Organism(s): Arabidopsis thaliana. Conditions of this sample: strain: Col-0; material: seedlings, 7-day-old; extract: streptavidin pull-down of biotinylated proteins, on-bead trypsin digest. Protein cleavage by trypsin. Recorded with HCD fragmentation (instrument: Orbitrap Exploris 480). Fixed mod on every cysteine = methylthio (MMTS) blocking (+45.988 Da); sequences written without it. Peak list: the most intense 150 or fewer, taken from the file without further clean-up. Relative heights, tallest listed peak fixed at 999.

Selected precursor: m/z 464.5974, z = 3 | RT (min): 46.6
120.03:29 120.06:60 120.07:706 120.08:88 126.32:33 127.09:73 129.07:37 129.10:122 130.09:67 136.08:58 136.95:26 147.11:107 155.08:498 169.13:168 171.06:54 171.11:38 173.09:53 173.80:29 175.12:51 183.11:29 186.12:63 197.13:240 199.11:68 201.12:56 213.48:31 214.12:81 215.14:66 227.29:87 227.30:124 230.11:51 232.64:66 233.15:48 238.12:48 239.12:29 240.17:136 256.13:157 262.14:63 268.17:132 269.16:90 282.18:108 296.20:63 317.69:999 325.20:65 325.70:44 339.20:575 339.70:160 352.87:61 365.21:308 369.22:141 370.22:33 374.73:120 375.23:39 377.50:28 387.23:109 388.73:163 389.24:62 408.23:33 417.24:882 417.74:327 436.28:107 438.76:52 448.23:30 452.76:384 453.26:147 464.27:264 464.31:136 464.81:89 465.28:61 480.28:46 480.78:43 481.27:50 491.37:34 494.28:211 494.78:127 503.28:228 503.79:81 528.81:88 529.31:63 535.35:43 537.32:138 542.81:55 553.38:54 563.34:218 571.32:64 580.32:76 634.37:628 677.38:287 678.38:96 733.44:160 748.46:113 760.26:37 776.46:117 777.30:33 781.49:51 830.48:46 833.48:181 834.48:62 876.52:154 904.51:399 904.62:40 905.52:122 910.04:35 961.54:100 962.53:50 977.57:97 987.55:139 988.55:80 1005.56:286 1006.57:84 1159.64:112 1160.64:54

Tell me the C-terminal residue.
Threonine (T)

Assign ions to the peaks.
  120.07 y(1)
  233.15 y(2)
  387.23 y(4)
  365.21 b(3)
  183.11 b(3)++
  232.64 b(4)++
  563.34 b(5)
  282.18 b(5)++
  677.38 b(6)
  339.20 b(6)++
  776.46 b(7)
  388.73 b(7)++
  833.48 b(8)
  417.24 b(8)++
  904.51 b(9)
  452.76 b(9)++
  1005.56 b(10)
  503.28 b(10)++
  1159.64 b(12)
  580.32 b(12)++
  215.14 y(2)-H2O
  369.22 y(4)-H2O
  408.23 b(8)-H2O++
  987.55 b(10)-H2O
  494.28 b(10)-H2O++
  542.81 b(11)-H2O++
  571.32 b(12)-H2O++
  535.35 a(5)
  748.46 a(7)
  876.52 a(9)
  977.57 a(10)
  127.09 internal PG-CO
  129.07 internal GA
  155.08 internal PG
  171.11 internal GL
  173.09 internal AT
  186.12 internal VN-CO
  199.11 internal TP
  214.12 internal VN
  230.11 internal GAT
  238.12 internal TPG-H2O
  256.13 internal TPG
  268.17 internal PGL
  339.70 b(6)++ M+1
  370.22 y(4)-H2O M+1
  389.24 b(7)++ M+1
  417.74 b(8)++ M+1
  453.26 b(9)++ M+1
  494.78 b(10)-H2O++ M+1
  503.79 b(10)++ M+1
  678.38 b(6) M+1
  834.48 b(8) M+1
  905.52 b(9) M+1
  988.55 b(10)-H2O M+1
  1006.57 b(10) M+1
  1160.64 b(12) M+1

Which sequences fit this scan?
- RAHVVNVGATPGLT (confident, 99%)

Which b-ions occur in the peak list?
b3, b4, b5, b6, b7, b8, b9, b10 and b12.

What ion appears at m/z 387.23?
The peak at m/z 387.23 is assigned to y(4), which represents the last 4 residues (PGLT), charge 1+.

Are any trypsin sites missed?
Yes, 1; the enzyme did not cut after R1.

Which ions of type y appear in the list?
y1, y2 and y4.